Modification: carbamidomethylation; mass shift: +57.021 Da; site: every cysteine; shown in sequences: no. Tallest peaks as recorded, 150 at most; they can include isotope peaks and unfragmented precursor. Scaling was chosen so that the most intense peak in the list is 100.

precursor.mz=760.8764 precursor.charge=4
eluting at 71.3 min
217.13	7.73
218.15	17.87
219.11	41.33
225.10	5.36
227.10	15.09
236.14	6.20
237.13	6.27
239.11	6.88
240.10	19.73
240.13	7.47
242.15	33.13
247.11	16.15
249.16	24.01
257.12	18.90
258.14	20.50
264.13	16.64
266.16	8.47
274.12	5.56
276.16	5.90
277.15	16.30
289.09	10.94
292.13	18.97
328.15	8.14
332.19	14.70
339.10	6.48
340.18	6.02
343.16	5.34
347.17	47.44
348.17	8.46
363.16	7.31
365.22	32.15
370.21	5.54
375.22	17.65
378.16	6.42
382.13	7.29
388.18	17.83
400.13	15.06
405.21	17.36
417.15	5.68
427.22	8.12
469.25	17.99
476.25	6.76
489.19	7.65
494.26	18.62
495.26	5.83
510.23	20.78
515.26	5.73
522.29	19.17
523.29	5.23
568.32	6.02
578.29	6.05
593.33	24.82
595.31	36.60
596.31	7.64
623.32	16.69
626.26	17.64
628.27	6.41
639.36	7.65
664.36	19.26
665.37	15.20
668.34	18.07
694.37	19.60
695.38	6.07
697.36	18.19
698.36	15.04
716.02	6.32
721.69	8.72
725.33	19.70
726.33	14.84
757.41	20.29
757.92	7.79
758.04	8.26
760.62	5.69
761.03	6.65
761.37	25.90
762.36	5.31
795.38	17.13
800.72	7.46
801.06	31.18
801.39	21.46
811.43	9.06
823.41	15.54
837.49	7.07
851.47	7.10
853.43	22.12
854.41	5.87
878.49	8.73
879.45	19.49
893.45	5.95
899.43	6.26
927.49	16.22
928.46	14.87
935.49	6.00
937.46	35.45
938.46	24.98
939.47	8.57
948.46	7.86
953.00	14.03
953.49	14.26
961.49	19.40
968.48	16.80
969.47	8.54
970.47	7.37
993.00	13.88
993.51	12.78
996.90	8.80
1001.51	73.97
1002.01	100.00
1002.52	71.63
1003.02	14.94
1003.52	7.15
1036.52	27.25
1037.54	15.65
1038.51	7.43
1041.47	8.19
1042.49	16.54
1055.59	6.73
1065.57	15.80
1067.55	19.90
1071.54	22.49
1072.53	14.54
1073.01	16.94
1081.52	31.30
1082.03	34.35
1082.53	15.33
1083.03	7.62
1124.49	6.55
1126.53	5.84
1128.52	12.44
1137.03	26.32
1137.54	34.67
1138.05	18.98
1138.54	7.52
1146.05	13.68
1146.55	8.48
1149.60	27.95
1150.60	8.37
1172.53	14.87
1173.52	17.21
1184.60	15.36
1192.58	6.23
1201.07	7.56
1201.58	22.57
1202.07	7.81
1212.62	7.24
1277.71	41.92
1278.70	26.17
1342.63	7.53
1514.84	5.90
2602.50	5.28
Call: FAQYLQQCPFEDHVKLVNEVTEFAK
Confidence: 0.99
PTMs: only the fixed ones | Cleavages seen: 19 of 24 | Protein match: Albumin (ALB, P02768) | Location: 51-75 | Neutral mass: 3039.476 Da | Residues the ladder does not order: F1-A2, E11-D12, H13-V14, A24-K25
Explained peaks: 218.15 y2, 219.11 b2, 343.16 int. VNE, 347.17 b3, 348.17 b3 13C, 363.16 int. AQY, 365.22 y3, 370.21 int. LQQ, 378.16 int. TEF, 382.13 int. EDH, 405.21 int. QYL, 417.15 int. QQC, 476.25 y4-H2O, 489.19 int. PFED, 494.26 y4, 495.26 y4 13C, 510.23 b4, 595.31 y5, 596.31 y5 13C, 623.32 b5, 626.26 int. PFEDH, 639.36 y11++, 694.37 y6, 695.38 y6 13C, 725.33 int. PFEDHV, 726.33 int. PFEDHV 13C, 757.41 y13++, 757.92 y13++ 13C, 823.41 y7, 879.45 y15++, 937.46 y8, 938.46 y8 13C, 953.00 y16++, 993.00 y17-NH3++, 993.51 y17-NH3++ 13C, 1001.51 y17++, 1002.01 y17++ 13C, 1002.52 y17++ 13C2, 1003.02 y17++ 13C3, 1036.52 y9, 1072.53 y18-H2O++, 1073.01 y18-NH3++, 1081.52 y18++, 1082.03 y18++ 13C, 1082.53 y18++ 13C2, 1083.03 y18++ 13C3, 1137.03 y19-NH3++, 1137.54 y19-NH3++ 13C, 1149.60 y10, 1150.60 y10 13C, 1201.07 y20-NH3++, 1277.71 y11

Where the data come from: The sample was prepared from Homo sapiens. Experimental condition: material: urine; method: MStern blot, Q Exactive, 75 min gradient, DDA. Ions fragmented via HCD.